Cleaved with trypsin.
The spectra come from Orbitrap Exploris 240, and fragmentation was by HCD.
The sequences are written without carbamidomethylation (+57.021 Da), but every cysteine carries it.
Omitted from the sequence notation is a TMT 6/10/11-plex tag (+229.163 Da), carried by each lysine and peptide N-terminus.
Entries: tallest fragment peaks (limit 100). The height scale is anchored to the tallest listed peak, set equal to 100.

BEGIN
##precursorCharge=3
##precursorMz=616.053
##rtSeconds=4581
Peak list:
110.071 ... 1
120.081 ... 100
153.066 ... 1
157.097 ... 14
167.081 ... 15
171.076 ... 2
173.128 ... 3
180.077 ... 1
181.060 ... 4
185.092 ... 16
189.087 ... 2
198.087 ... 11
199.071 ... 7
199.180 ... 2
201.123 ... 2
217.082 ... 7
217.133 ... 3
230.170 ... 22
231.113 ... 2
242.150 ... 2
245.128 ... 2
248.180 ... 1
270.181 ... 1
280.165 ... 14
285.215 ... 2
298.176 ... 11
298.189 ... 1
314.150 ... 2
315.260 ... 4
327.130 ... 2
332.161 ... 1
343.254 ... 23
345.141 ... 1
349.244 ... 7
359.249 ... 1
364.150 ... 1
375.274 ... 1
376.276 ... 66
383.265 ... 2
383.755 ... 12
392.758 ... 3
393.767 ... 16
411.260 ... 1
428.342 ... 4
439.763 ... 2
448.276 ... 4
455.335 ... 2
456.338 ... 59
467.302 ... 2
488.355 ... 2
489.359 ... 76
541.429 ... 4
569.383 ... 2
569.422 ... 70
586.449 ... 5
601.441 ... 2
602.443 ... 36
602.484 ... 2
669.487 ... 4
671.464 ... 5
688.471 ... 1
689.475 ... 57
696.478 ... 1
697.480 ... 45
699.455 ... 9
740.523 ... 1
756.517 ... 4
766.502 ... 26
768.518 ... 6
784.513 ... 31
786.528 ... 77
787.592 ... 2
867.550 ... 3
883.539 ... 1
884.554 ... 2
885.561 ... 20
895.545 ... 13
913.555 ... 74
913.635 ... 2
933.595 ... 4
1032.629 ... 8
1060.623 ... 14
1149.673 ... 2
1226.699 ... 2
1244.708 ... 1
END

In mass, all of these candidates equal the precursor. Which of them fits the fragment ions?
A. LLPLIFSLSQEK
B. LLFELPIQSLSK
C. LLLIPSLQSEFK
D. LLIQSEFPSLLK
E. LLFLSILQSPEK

LLIQSEFPSLLK (D). Matched b and y ions: 3 for A, 3 for B, 4 for C, 17 for D and 3 for E.

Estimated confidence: 99%
Labelled peaks: 376.276 y1, 489.359 y2, 602.443 y3, 689.475 y4, 786.528 y5, 393.767 y5^2, 933.595 y6, 467.302 y6^2, 1149.673 y8, 343.254 b1, 456.338 b2, 569.422 b3, 697.480 b4, 784.513 b5, 913.555 b6, 1060.623 b7, 1244.708 b9, 359.249 y1-NH3, 671.464 y4-H2O, 768.518 y5-H2O, 766.502 b5-H2O, 895.545 b6-H2O, 1226.699 b9-H2O, 315.260 a1, 428.342 a2, 541.429 a3, 669.487 a4, 756.517 a5, 885.561 a6, 1032.629 a7, 157.097 internal PS-CO, 167.081 internal PS-H2O, 173.128 internal SL-CO, 185.092 internal PS, 189.087 internal SE-CO, 199.071 internal SE-H2O, 201.123 internal SL, 217.082 internal SE, 217.133 internal FP-CO, 242.150 internal IQ, 245.128 internal FP, 280.165 internal PSL-H2O, 298.176 internal PSL, 314.150 internal FPS-H2O, 327.130 internal QSE-H2O, 332.161 internal FPS, 345.141 internal QSE, 364.150 internal SEF, 411.260 internal PSLL, 120.081 imm(F), 230.170 intact tag